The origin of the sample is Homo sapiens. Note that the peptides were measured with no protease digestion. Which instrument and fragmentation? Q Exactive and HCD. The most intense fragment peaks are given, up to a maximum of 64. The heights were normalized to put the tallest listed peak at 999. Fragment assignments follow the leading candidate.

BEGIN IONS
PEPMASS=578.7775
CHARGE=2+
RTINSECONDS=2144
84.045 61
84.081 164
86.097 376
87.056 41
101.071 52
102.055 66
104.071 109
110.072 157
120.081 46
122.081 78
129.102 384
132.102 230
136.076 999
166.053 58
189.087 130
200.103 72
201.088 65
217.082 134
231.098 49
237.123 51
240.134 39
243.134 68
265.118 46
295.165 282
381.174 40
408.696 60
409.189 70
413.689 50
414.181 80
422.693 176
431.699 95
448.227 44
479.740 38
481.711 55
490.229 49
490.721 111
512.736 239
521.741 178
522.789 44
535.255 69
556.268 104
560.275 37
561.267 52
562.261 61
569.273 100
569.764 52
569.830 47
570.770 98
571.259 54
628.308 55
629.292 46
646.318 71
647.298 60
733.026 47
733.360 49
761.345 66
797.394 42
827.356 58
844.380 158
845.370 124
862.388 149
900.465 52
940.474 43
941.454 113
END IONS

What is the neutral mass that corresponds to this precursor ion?
1155.540 Da, which is the difference m/z − 1.00728 multiplied by 2.

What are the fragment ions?
132.10 = y1 | 295.17 = y2 | 940.47 = y8 | 217.08 = b2 | 647.30 = b6 | 761.35 = b7 | 381.17 = b7^2+ | 862.39 = b8 | 431.70 = b8^2+ | 629.29 = b6-H2O | 844.38 = b8-H2O | 845.37 = b8-NH3 | 422.69 = b8-H2O^2+ | 189.09 = a2 | 237.12 = internal TY-CO | 265.12 = internal TY | 84.05 = immonium E-H2O | 84.08 = immonium K-NH3 | 86.10 = immonium L/I | 87.06 = immonium N | 102.06 = immonium E | 136.08 = immonium Y

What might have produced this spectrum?
SEKTSNNTYL
Confidence: 0.99

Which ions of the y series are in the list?
y1, y2 and y8.